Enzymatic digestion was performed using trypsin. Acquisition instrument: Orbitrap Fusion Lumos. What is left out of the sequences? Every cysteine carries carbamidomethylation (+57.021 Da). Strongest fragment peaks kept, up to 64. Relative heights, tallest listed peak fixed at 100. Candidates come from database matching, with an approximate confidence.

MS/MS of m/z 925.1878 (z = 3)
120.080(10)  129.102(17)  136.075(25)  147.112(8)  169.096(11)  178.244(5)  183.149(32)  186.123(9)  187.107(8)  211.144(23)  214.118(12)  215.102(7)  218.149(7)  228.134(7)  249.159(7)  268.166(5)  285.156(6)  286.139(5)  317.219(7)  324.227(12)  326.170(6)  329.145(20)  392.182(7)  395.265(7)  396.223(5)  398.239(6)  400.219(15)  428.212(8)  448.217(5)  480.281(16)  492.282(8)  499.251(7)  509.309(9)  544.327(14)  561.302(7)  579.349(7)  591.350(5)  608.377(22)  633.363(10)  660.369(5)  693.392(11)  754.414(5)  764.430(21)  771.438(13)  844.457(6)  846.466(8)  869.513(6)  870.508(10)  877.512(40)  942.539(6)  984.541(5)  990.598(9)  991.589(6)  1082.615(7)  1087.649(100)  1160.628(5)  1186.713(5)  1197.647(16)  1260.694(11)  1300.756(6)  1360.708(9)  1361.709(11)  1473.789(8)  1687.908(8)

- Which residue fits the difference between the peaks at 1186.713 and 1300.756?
  Measured gap 114.043 versus residue mass 114.043: a match to asparagine (N).

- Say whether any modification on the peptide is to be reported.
  None to report.

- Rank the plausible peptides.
  GGVDVAQTLKLDYINVPILANVYVAK
Estimated probability: 0.99

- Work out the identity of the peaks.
  129.102 y1-H2O
136.075 immonium Y
147.112 y1
183.149 internal-PI-CO
186.123 a3
187.107 internal-VD-CO
211.144 internal-PI
214.118 b3
215.102 internal-VD
218.149 y2
228.134 internal-IN
285.156 internal-ANV
286.139 internal-DVA
317.219 y3
324.227 internal-PIL
329.145 b4
392.182 internal-LDY
395.265 internal-PILA
398.239 internal-LANV
400.219 a5
428.212 b5
448.217 internal-ANVY
480.281 y4
499.251 b6
509.309 internal-PILAN
544.327 y10++
579.349 y5
608.377 internal-PILANV
693.392 y6
764.430 y7
846.466 y15++
877.512 y8
990.598 y9
1082.615 b11
1087.649 y10
1186.713 y11
1197.647 b12
1300.756 y12
1360.708 b13
1361.709 b13 13C
1473.789 b14

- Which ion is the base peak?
  m/z 1087.649 is identified as y10, representing the last 10 residues (PILANVYVAK), charge 1+.

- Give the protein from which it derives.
  Outer membrane protein beta-barrel domain-containing protein (CTI18_09685, A0A2G8I6R5), residues 85 to 110 (other genes whose proteins hold it: 9).

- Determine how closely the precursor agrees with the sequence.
  Error -0.4 ppm vs. calculated m/z 925.1881.